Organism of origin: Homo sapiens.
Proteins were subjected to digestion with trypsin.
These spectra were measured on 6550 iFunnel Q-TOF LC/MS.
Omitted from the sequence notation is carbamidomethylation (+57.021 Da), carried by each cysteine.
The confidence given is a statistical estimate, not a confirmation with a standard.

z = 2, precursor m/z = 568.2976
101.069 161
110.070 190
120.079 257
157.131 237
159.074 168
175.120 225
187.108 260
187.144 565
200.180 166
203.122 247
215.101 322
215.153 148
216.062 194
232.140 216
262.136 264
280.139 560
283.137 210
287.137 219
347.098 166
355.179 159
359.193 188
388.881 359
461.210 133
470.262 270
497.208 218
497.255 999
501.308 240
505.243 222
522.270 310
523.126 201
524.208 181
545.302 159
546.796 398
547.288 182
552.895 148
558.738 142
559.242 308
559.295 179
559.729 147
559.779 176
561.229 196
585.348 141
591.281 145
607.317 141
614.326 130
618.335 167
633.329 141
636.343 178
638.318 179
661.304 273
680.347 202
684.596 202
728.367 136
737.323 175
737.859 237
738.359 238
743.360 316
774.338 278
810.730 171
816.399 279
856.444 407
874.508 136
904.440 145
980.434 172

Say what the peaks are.
y9²⁺ = 497.26, b2 = 280.14, y8 = 856.44, y7 = 743.36, b4 = 522.27, y1 = 175.12, y2 = 232.14, H immonium = 110.07, precursor-H2O²⁺ = 559.30, precursor-NH3²⁺ = 559.78, b8 = 904.44, y6 = 614.33

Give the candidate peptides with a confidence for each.
(+43.01)-VHIEIGPDGR
Conf.: 85%

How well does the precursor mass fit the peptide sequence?
Error in ppm: +2.2 (calculated m/z 568.2964).

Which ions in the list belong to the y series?
y1, y2, y6, y7, y8 and y9.

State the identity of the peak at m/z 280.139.
The annotation at m/z 280.139 is b2, which stands for the first 2 residues (VH), charge 1+.